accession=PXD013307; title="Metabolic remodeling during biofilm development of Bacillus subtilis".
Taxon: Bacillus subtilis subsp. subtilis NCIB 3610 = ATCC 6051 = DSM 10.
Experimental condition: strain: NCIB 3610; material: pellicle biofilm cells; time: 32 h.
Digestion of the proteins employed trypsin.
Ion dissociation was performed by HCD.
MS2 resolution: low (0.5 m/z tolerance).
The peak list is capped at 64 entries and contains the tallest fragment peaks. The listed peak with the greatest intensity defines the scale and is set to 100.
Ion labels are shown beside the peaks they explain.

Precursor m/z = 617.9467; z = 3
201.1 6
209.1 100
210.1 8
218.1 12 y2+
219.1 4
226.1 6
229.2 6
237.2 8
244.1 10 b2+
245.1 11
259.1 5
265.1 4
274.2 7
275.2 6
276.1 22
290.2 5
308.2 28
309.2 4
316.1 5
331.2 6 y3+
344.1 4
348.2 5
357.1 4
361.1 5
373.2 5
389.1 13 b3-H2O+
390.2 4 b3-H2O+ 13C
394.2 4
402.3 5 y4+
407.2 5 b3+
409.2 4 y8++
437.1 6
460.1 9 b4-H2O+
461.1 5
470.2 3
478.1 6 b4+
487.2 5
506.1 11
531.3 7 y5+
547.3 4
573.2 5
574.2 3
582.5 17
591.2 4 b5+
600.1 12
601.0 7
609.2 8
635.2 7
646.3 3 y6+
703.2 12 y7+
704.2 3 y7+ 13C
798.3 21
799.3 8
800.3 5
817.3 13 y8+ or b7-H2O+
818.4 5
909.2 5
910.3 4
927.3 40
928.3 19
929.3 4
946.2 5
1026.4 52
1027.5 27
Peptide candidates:
#1 ENYAIDEAENGDEAIAK, 99%
Modified residues: none | Elemental formula: C77H118N20O33 | Theoretical neutral mass: 1850.8170 Da | Precursor mass error: +0.7 ppm | Intensity explained: 17% | Cleavages seen: 11 of 16 | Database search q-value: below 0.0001 | Protein: Transcriptional regulatory protein ResD (resD, P35163) | Species: Bacillus subtilis